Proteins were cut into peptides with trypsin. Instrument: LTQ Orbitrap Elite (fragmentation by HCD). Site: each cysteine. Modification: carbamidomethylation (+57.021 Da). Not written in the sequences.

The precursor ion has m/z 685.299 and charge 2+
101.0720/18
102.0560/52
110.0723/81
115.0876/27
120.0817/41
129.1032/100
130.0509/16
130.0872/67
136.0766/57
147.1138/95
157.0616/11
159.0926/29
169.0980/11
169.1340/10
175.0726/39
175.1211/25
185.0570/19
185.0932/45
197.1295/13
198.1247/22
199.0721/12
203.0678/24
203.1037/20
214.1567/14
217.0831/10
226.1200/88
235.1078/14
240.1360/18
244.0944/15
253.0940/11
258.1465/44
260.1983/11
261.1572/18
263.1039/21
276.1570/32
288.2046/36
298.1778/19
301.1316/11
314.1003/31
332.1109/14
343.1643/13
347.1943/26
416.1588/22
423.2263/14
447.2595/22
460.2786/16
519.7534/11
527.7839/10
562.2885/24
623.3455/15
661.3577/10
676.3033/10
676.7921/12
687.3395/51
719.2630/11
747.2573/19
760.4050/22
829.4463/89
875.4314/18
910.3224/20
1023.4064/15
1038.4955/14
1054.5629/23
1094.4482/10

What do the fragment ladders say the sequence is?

At charge 2+, a precursor m/z of 685.299 gives a neutral mass of 1368.583 Da.

Beginning at water plus a proton (19.018), read the y ions from the C-terminus:
y1 147.1138: +128.0960 = K
y2 276.1570: +129.0432 = E
y3 347.1943: +71.0373 = A
y4 460.2786: +113.0843 = L/I
y5 623.3455: +163.0669 = Y
y6 760.4050: +137.0595 = H
y7 875.4314: +115.0264 = D
y8 1038.4955: +163.0641 = Y
Step from the final y ion to the whole peptide (MH+): 331.10 = a gap, not read here

Reading from the N-terminal end, the b series starts at a proton (1.007):
b2 203.0678: +202.0605 = a gap, perhaps A + M, or D + S
b3 332.1109: +129.0431 = E
b ion 747.2573: +415.1464 = a gap, not read here
b ion 910.3224: +163.0651 = Y
b ion 1023.4064: +113.0840 = L/I
b ion 1094.4482: +71.0418 = A
From the final b ion to the whole peptide (MH+ minus water): 257.13 = a gap, perhaps A + W, or E + K, or R + T

Combined: {202.0605}EYDHYLAEK. These steps give only the mass of each gap. Leu and Ile weigh the same, so both are written L.

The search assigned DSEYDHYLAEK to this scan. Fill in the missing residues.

DS accounts for the 202.0605 gap (calc. 202.059).
Peptide mass: 1368.583 Da (calculated).

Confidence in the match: almost certain, 99%
Fragment assignments: y1 (147.1138) | y2 (276.1570) | y3 (347.1943) | y4 (460.2786) | y5 (623.3455) | y6 (760.4050) | y7 (875.4314) | y8 (1038.4955) | y8++ (519.7534) | b2 (203.0678) | b3 (332.1109) | b6 (747.2573) | b7 (910.3224) | b8 (1023.4064) | b9 (1094.4482) | y1-H2O (129.1032) | y1-NH3 (130.0872) | y2-H2O (258.1465) | b2-H2O (185.0570) | b3-H2O (314.1003) | a2 (175.0726) | a6 (719.2630) | parent-H2O++ (676.3033) | parent-NH3++ (676.7921) | int(SE-H2O) (199.0721) | int(SE) (217.0831) | int(DH) (253.0940) | int(HY) (301.1316) | int(YDH) (416.1588) | imm. E (102.0560) | imm. H (110.0723) | imm. Y (136.0766)